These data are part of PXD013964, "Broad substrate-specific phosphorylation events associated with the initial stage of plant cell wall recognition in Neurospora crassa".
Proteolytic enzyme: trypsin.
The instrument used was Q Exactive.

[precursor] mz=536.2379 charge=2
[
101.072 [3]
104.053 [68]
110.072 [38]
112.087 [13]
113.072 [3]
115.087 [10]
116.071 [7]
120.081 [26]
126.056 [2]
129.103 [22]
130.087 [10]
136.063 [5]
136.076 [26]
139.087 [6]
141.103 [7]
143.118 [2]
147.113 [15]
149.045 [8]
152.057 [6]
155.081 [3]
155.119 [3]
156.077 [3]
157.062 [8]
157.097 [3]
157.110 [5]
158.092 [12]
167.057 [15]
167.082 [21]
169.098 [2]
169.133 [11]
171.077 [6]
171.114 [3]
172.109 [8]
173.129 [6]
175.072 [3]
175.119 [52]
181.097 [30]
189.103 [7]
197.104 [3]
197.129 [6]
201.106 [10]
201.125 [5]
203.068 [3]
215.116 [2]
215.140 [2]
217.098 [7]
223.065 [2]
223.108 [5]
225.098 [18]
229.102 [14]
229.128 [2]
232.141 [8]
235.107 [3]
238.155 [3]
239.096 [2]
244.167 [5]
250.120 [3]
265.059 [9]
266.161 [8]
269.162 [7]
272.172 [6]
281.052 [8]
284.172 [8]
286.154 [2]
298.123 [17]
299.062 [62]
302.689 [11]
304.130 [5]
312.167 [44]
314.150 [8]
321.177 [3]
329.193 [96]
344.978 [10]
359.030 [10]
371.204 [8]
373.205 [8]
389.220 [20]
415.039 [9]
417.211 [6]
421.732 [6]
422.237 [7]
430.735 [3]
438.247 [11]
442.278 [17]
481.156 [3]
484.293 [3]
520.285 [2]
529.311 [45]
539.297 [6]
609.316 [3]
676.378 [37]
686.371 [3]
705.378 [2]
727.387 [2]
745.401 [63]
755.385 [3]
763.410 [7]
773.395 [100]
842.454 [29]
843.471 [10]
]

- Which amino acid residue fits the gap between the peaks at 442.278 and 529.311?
  Here the gap is 87.033, a match for serine (S) with its residue mass of 87.032.

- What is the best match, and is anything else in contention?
  * MPS(+79.97)FSLPGR (confidence 0.99)

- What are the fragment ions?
    329.193 y(3)+
  104.053 imm. M
  745.401 y(7)-H3PO4+
  175.119 y(1)+
  529.311 y(5)+
  312.167 y(3)-NH3+
  676.378 y(6)+
  842.454 y(8)-H3PO4+
  120.081 imm. F
  298.123 b(3)-H3PO4+
  442.278 y(4)+
  229.102 b(2)+
  112.087 imm. R-NH3
  158.092 y(1)-NH3+
  201.106 a(2)+
  265.059 PS(+79.97) internal
  373.205 y(7)-H3PO4++
  232.141 y(2)+
  217.098 FS-H2O internal
  421.732 y(8)-H3PO4++
  173.129 SL-CO internal
  201.125 SL internal
  157.110 y(1)-H2O+
  235.107 FS internal
  155.081 PG internal
  215.116 y(2)-NH3+